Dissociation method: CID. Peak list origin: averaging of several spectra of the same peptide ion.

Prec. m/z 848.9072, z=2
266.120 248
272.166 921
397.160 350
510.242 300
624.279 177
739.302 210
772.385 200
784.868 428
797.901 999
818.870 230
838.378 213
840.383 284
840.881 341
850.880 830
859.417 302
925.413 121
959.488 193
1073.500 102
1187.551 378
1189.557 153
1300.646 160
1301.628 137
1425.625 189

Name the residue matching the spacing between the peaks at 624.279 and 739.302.
The residue matching the gap of 115.023 is aspartate (D), residue mass 115.027.

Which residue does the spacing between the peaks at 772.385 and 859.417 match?
The spacing of 87.032 matches serine (S), whose residue mass is 87.032.

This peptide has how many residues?
It has 16 residues.

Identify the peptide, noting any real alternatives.
GAHMINDVSSGQLDPR, very high

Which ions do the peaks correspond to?
272.166 [y2], 784.868 [y14^2], 1187.551 [y11], 397.160 [b4], 840.881 [prec-17^2 isotope], 859.417 [y8], 510.242 [b5], 840.383 [prec-17^2], 266.120 [b3], 838.378 [b8], 739.302 [b7], 772.385 [y7], 1425.625 [b14], 624.279 [b6], 925.413 [b9], 1073.500 [y10]

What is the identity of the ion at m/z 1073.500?
m/z 1073.500, ion y10, the last 10 residues (DVSSGQLDPR), charge 1+.

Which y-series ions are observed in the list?
y2, y7, y8, y10, y11 and y14.